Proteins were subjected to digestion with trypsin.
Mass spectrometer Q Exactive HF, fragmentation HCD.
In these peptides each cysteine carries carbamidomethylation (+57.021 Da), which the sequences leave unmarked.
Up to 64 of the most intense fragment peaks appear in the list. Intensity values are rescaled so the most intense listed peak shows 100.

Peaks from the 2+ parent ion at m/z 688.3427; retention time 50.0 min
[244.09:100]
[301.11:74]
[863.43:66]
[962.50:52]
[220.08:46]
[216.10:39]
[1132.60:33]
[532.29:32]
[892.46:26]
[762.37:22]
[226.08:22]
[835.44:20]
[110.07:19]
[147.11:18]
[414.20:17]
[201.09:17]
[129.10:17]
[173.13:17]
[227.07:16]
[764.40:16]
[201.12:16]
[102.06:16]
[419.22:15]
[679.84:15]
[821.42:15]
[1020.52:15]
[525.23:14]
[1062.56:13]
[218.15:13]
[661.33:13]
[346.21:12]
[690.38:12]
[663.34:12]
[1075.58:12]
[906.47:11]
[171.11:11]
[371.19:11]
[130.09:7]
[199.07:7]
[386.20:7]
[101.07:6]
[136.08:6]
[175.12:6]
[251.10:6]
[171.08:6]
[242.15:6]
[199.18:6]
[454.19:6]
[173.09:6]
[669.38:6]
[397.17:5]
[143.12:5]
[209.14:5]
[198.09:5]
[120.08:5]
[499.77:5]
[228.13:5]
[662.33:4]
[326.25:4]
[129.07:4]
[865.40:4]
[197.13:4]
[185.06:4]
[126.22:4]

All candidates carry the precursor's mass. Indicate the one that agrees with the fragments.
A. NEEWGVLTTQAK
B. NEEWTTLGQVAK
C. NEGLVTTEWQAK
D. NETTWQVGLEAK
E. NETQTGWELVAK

Option: C; peptide: NEGLVTTEWQAK. In terms of matched b and y ions, the counts are 5 for A, 4 for B, 13 for C, 4 for D and 4 for E.

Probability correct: 0.90
Fragment annotation:
- 101.07: Imm-Q
- 102.06: Imm-E
- 129.10: y1-H2O
- 130.09: y1-NH3
- 143.12: internal-GL-CO
- 147.11: y1
- 171.11: internal-GL
- 201.12: y2-NH3
- 216.10: a2
- 218.15: y2
- 226.08: b2-H2O
- 227.07: b2-NH3
- 244.09: b2
- 301.11: b3
- 346.21: y3
- 397.17: b4-NH3
- 414.20: b4
- 532.29: y4
- 661.33: y5
- 679.84: precursor-NH3++
- 762.37: y6
- 863.43: y7
- 962.50: y8
- 1075.58: y9
- 1132.60: y10
Further peaks fit a co-eluting peptide: AEIGIAMGSGTAVAK, 2+, precursor 688.37. Ions: b2 201.09, b4 371.19, y8 690.38, y9 821.42, y10 892.46, y12 1062.56